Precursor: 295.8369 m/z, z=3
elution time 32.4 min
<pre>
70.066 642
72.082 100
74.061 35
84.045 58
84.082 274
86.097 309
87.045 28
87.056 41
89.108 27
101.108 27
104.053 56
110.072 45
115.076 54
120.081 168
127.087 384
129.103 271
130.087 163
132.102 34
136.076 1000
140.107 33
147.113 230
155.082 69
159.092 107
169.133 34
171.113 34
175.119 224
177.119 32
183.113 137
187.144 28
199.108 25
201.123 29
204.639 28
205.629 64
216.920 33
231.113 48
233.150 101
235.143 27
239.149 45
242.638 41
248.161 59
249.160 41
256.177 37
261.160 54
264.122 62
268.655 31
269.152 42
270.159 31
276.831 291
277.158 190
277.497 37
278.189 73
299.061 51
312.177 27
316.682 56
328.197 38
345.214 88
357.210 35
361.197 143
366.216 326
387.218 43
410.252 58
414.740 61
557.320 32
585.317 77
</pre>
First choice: GPVRMPTK, 99%
Precursor mass error: -1.5 ppm; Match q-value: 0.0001
Marked peaks: y(1) 147.113, y(1)^2 74.061, y(2) 248.161, y(3) 345.214, y(5)^2 316.682, y(6)^2 366.216, y(7)^2 414.740, y(7)^3 276.831, b(2) 155.082, b(4) 410.252, b(4)^2 205.629, y(1)-H2O 129.103, y(1)-NH3 130.087, y(6)-H2O^2 357.210, b(7)-H2O^2 361.197, a(2) 127.087, int. VRM 387.218, imm(P) 70.066, imm(V) 72.082, imm(K-NH3) 84.082, imm(K) 101.108, imm(M) 104.053

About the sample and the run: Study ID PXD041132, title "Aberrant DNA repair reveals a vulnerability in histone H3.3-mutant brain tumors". The sample under study is from Homo sapiens. The sample: strain: U2OS; material: cells (histone gel bands from total extract). Digestion protease: trypsin. For these measurements the instrument was Q Exactive HF and fragmentation was done by HCD.